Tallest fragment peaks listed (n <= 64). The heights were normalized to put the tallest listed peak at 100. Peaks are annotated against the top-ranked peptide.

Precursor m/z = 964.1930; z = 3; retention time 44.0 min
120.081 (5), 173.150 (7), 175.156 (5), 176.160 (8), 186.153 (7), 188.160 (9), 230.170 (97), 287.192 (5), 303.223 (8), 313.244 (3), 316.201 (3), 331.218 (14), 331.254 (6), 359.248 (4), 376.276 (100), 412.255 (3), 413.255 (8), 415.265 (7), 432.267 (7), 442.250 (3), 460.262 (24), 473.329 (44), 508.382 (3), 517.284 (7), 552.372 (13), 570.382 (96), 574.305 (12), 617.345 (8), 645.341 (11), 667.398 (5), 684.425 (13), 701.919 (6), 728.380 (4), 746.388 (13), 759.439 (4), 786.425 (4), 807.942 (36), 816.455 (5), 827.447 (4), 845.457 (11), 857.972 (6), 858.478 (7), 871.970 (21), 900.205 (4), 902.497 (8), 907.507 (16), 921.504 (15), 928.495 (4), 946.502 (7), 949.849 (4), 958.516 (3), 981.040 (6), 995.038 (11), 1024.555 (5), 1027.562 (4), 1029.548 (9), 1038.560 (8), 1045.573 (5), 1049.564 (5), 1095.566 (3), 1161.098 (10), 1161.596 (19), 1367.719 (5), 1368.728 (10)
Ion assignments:
376.276: y1
473.329: y2
570.382: y3
684.425: y4
902.497: y6
1049.564: y7
331.218: b1
460.262: b2
517.284: b3
574.305: b4
645.341: b5
746.388: b6
845.457: b7
946.502: b8
1045.573: b9
701.919: b10^2
759.439: b11^2
807.942: b12^2
871.970: b13^2
921.504: b14^2
995.038: b15^2
1038.560: b16^2
1161.098: b18^2
359.248: y1-NH3
552.372: y3-H2O
667.398: y4-NH3
442.250: b2-H2O
728.380: b6-H2O
827.447: b7-H2O
928.495: b8-H2O
1027.562: b9-H2O
1029.548: b16-H2O^2
1095.566: b17-NH3^2
303.223: a1
432.267: a2
617.345: a5
958.516: precursor-NH3^3
120.081: Imm-F
230.170: whole tag
1161.596: b18^2 isotope
Ranking: {"(tmt)-TEGGATVTVK(tmt)DD(-h2o)QVFSMNPPK(tmt)": 0.70, "(tmt)-TEGGATVTVK(tmt)D(-h2o)DQVFSMNPPK(tmt)": 0.15}
Observed mass: 2889.557 Da

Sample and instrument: Biological source: Mus musculus. The sample: strain: C57BL/6 background; material: tibialis anterior muscle; health: mixed: healthy and Duchenne muscular dystrophy models; multiplexed genotypes: wild type, mdx, mdx52 (3 mice each); fraction: IEF fraction 47. Protease for the digest: trypsin. Spectra were acquired by HCD fragmentation; the instrument was Q Exactive.